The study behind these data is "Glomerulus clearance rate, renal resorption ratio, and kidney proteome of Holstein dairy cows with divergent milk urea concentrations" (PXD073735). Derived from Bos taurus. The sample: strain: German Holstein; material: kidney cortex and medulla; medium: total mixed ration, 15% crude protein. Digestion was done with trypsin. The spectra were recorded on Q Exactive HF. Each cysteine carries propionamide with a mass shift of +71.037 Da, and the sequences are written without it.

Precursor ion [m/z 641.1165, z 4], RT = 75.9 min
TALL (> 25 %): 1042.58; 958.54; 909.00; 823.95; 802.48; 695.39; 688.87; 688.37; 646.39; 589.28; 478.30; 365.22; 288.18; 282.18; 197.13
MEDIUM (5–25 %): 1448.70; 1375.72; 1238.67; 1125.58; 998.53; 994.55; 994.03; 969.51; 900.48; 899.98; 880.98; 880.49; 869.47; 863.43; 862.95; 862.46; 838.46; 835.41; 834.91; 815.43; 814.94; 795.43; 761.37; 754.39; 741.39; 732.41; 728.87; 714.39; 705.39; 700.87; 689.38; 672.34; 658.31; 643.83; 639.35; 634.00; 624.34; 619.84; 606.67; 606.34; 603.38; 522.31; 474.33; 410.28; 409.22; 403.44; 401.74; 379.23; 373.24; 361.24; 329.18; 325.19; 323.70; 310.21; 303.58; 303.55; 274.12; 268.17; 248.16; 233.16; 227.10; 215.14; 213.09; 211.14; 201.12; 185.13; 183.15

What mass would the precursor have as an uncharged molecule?
Multiplying (m/z − 1.00728) by 4 gives a neutral mass of 2560.437 Da.

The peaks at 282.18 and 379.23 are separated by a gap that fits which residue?
Spacing 97.05 -> proline (P), residue mass 97.05.

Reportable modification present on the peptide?
No, none.

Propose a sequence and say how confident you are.
1. PALPVPAVGIGTIHLQQHEEILTK: 99%

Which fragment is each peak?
[(248.16, "y_2"), (361.24, "y_3"), (474.33, "y_4"), (603.38, "y_5"), (732.41, "y_6"), (869.47, "y_7"), (1125.58, "y_9"), (1238.67, "y_10"), (619.84, "y_10^2+"), (1375.72, "y_11"), (688.37, "y_11^2+"), (795.43, "y_13^2+"), (823.95, "y_14^2+"), (880.49, "y_15^2+"), (909.00, "y_16^2+"), (606.34, "y_16^3+"), (958.54, "y_17^2+"), (639.35, "y_17^3+"), (994.03, "y_18^2+"), (1042.58, "y_19^2+"), (695.39, "y_19^3+"), (282.18, "b_3"), (379.23, "b_4"), (478.30, "b_5"), (646.39, "b_7"), (802.48, "b_9"), (814.94, "y_14-H2O^2+"), (815.43, "y_14-NH3^2+"), (899.98, "y_16-H2O^2+"), (900.48, "y_16-NH3^2+"), (183.15, "internal-LP-CO"), (185.13, "internal-AL"), (197.13, "internal-PV"), (211.14, "internal-LP"), (215.14, "internal-TI"), (268.17, "internal-VPA"), (310.21, "internal-LPV"), (325.19, "internal-PAVG"), (329.18, "internal-GIGT"), (365.22, "internal-PVPA"), (606.67, "y_16^3+ 13C"), (688.87, "y_11^2+ 13C")]

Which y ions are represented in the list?
y2, y3, y4, y5, y6, y7, y9, y10, y11, y13, y14, y15, y16, y17, y18 and y19.